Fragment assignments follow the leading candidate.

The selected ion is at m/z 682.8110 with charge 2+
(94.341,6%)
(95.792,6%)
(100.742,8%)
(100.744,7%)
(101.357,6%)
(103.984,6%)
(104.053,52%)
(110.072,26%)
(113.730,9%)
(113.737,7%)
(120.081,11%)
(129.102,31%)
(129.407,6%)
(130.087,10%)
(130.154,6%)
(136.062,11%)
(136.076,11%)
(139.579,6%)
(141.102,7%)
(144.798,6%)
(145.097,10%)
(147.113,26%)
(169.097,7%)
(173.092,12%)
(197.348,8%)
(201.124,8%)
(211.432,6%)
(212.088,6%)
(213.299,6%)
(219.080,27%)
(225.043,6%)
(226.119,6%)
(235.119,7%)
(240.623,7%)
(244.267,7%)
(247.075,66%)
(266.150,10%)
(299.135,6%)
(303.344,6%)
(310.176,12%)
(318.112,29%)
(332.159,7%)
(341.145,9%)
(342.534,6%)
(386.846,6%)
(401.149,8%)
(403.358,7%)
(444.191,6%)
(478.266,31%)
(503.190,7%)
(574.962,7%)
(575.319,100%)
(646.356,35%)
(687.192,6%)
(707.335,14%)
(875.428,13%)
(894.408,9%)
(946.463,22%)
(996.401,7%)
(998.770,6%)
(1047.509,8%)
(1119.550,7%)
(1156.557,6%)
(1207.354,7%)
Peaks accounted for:
- y1, 147.113
- y2, 310.176
- y4, 478.266
- y5, 575.319
- y6, 646.356
- y8, 875.428
- y9, 946.463
- y10, 1047.509
- b2, 247.075
- b3, 318.112
- y1-18, 129.102
- y1-17, 130.087
- b4-18, 401.149
- a2, 219.080
- int(AP-28), 141.102
- int(AT-28), 145.097
- int(AP), 169.097
- int(AT), 173.092
- int(APP), 266.150
- int(PAY), 332.159
- imm. M, 104.053
- imm. Y, 136.076
Suggested sequence: MDATANDAPPAYK 99%
Mods: none
Elemental formula: C58H89N15O21S
Share of listed intensity explained: 63%

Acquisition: Enzyme: trypsin. The mass spectrometer was Q Exactive.